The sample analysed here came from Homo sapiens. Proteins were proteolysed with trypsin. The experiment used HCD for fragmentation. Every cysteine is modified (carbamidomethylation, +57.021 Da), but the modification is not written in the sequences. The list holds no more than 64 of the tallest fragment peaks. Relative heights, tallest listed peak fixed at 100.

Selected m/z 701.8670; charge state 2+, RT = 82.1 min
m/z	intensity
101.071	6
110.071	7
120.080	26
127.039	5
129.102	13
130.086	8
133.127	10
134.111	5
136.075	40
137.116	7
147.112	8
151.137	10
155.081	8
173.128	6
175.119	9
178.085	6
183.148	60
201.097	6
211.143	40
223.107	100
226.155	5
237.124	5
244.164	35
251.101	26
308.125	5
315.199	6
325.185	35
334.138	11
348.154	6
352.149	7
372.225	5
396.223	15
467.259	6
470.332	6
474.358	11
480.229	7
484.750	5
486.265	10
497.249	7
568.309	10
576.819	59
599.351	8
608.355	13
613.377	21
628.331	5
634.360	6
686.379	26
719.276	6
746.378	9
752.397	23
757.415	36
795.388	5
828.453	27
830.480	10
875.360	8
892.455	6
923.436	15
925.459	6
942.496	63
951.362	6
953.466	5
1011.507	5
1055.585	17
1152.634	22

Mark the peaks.
129.102 y1-H2O, 130.086 y1-NH3, 136.075 immonium Y, 147.112 y1, 183.148 internal PL-CO, 211.143 internal PL, 223.107 a2, 226.155 y2-H2O, 244.164 y2, 251.101 b2, 315.199 y3, 325.185 internal PLN, 348.154 b3, 372.225 y4, 396.223 internal PLNA, 467.259 internal PLNAA, 486.265 y5, 568.309 y12-NH3++, 576.819 y12++, 599.351 y6, 686.379 y7, 757.415 y8, 828.453 y9, 942.496 y10, 1055.585 y11, 1152.634 y12

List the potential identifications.
* SYPLNAASLNGAPK 99%

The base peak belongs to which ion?
m/z 223.107 represents a2, namely the first 2 residues (SY), charge 1+, minus CO.

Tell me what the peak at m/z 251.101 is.
What appears at m/z 251.101 is b2, namely the first 2 residues (SY), charge 1+.

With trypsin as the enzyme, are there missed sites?
It has none.